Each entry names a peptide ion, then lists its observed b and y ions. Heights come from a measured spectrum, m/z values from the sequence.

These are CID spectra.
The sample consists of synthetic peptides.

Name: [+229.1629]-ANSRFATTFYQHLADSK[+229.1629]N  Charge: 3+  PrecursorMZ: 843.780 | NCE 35
301.207; I=3 b1
415.250; I=2 b2
489.272; I=1 b7²⁺
490.319; I=4 y2
502.282; I=4 b3
507.283; I=5 y7²⁺
571.312; I=3 y8²⁺
577.351; I=38 y3
613.330; I=11 b9²⁺
652.843; I=4 y9²⁺
658.383; I=4 b4
692.378; I=18 y4
694.862; I=16 b10²⁺
726.378; I=6 y10²⁺
758.891; I=68 b11²⁺
763.415; I=50 y5
776.901; I=10 y11²⁺
805.452; I=42 b5
827.425; I=63 y12²⁺
862.944; I=6 y13²⁺
876.499; I=22 y6
883.962; I=65 b13²⁺
919.481; I=30 b14²⁺
936.478; I=3 y14²⁺
977.537; I=100 b7
1013.558; I=14 y7
1014.529; I=11 y15²⁺
1020.510; I=2 b16²⁺
1058.045; I=2 y16²⁺
1078.584; I=4 b8
1115.066; I=4 y17²⁺
1141.616; I=9 y8
1199.139; I=2 b17²⁺
1225.653; I=4 b9
1304.680; I=1 y9
1388.716; I=6 b10
1516.775; I=10 b11

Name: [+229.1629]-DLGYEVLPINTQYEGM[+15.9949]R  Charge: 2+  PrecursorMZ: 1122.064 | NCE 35
345.197; I=8 b1
379.176; I=2 y3
458.281; I=6 b2
515.303; I=10 b3
678.366; I=14 b4
807.409; I=43 b5
900.388; I=2 y7
906.477; I=67 b6
1014.431; I=6 y8
1019.561; I=100 b7
1224.568; I=59 y10
1229.698; I=8 b9
1337.652; I=18 y11
1343.741; I=4 b10
1436.720; I=10 y12
1565.763; I=6 y13
1572.847; I=2 b12
1785.848; I=4 y15
1864.953; I=8 b14
1898.932; I=4 y16

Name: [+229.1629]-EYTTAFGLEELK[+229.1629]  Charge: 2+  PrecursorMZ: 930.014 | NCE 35
359.213; I=39 b1
376.276; I=53 y1
489.360; I=54 y2
522.276; I=42 b2
618.402; I=51 y3
623.324; I=34 b3
724.371; I=53 b4
747.445; I=49 y4
750.911; I=4 y11²⁺
795.409; I=100 b5
860.529; I=23 y5
917.551; I=86 y6
942.477; I=53 b6
999.498; I=32 b7
1064.619; I=86 y7
1112.583; I=32 b8
1135.656; I=49 y8
1236.704; I=41 y9
1241.625; I=38 b9
1337.751; I=41 y10
1370.668; I=53 b10
1483.752; I=39 b11
1500.815; I=45 y11

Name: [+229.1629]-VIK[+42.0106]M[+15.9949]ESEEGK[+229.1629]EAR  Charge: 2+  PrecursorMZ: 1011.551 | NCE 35
329.239; I=16 b1
375.199; I=4 y3
442.323; I=22 b2
459.764; I=6 y6²⁺
488.273; I=1 b6²⁺
567.801; I=2 y8²⁺
612.428; I=37 b3
632.323; I=2 y9²⁺
645.826; I=1 b9²⁺
705.840; I=2 y10²⁺
732.457; I=8 y4
759.464; I=17 b4
789.478; I=100 y5
790.893; I=28 y11²⁺
824.455; I=32 b10²⁺
847.435; I=13 y12²⁺
888.506; I=28 b5
918.521; I=50 y6
924.495; I=18 b12²⁺
975.538; I=10 b6
1047.563; I=9 y7
1104.581; I=19 b7
1134.595; I=56 y8
1233.623; I=38 b8
1263.638; I=27 y9
1290.645; I=5 b9
1410.673; I=12 y10
1580.779; I=11 y11
1647.903; I=3 b10
1693.863; I=16 y12
1776.945; I=18 b11
1847.983; I=9 b12

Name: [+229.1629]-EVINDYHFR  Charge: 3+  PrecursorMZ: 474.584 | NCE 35
230.127; I=31 y3²⁺
311.658; I=77 y4²⁺
322.187; I=38 y2
359.213; I=8 b1
369.172; I=8 y5²⁺
426.193; I=31 y6²⁺
458.281; I=77 b2
459.246; I=100 y3
550.782; I=15 b7²⁺
571.365; I=46 b3
622.310; I=23 y4
685.408; I=8 b4
737.337; I=23 y5
800.435; I=62 b5
851.379; I=15 y6
963.498; I=15 b6

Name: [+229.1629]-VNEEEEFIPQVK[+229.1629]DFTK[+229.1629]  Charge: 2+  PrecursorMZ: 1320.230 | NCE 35
443.282; I=1 b2
572.324; I=3 b3
624.392; I=12 y3
701.367; I=5 b4
710.932; I=3 y8²⁺
739.419; I=3 y4
830.409; I=6 b5
841.008; I=1 y10²⁺
951.025; I=1 b12²⁺
959.452; I=15 b6
970.051; I=2 y12²⁺
1008.538; I=11 b13²⁺
1034.572; I=1 y13²⁺
1082.072; I=1 b14²⁺
1096.677; I=8 y5
1106.520; I=40 b7
1132.596; I=2 b15²⁺
1156.115; I=3 y15²⁺
1195.745; I=4 y6
1219.604; I=67 b8
1420.856; I=100 y8
1444.716; I=3 b10
1533.940; I=12 y9
1543.784; I=3 b11
1681.009; I=8 y10
1810.052; I=5 y11
1901.042; I=3 b12
1939.094; I=4 y12

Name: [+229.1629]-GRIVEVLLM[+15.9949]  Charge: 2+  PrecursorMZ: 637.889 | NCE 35
279.137; I=11 y2
328.226; I=2 b4²⁺
392.221; I=17 y3
442.282; I=10 b6²⁺
443.293; I=10 b2
491.290; I=3 y4
498.824; I=43 b7²⁺
555.366; I=100 b8²⁺
556.377; I=100 b3
620.332; I=2 y5
655.445; I=3 b4
784.488; I=9 b5
883.556; I=16 b6
996.640; I=30 b7
1109.724; I=19 b8

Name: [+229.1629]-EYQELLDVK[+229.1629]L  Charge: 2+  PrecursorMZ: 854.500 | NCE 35
359.213; I=14 b1
489.360; I=23 y2
522.276; I=11 b2
588.428; I=91 y3
650.335; I=16 b3
675.398; I=2 y9²⁺
703.455; I=25 y4
779.377; I=38 b4
788.953; I=78 b9²⁺
816.539; I=22 y5
892.461; I=26 b5
929.623; I=20 y6
1005.545; I=22 b6
1058.666; I=14 y7
1120.572; I=100 b7
1186.724; I=10 y8
1219.641; I=17 b8
1349.788; I=17 y9

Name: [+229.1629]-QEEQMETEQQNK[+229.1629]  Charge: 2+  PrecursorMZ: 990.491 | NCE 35
358.229; I=26 b1
376.276; I=28 y1
487.271; I=45 b2
488.767; I=3 y6²⁺
490.319; I=26 y2
616.314; I=61 b3
618.377; I=32 y3
618.808; I=10 y8²⁺
744.373; I=77 b4
746.436; I=62 y4
747.359; I=14 y10²⁺
875.413; I=100 b5
1004.456; I=61 b6
1105.569; I=78 y7
1234.546; I=50 b8
1236.609; I=49 y8
1362.604; I=34 b9
1364.668; I=35 y9
1490.663; I=20 b10
1493.710; I=36 y10
1604.706; I=33 b11
1622.753; I=40 y11

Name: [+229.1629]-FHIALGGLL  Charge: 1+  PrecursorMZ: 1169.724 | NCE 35
377.239; I=6 b1
514.298; I=31 b2
627.382; I=46 b3
698.419; I=59 b4
793.493; I=13 y8
811.503; I=61 b5
868.524; I=33 b6
925.546; I=50 b7
1038.630; I=100 b8

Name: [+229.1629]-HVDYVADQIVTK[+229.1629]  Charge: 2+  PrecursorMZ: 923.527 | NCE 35
367.229; I=20 b1
376.276; I=14 y1
466.298; I=18 b2
477.323; I=28 y2
515.264; I=2 b7²⁺
576.392; I=26 y3
579.293; I=4 b8²⁺
581.324; I=100 b3
689.476; I=11 y4
690.882; I=2 y10²⁺
744.388; I=28 b4
817.534; I=59 y5
843.456; I=33 b5
914.493; I=15 b6
932.561; I=11 y6
1003.599; I=37 y7
1029.520; I=65 b7
1102.667; I=19 y8
1157.579; I=14 b8
1265.730; I=76 y9
1270.663; I=19 b9
1369.731; I=16 b10
1380.757; I=25 y10
1470.779; I=4 b11
1479.826; I=18 y11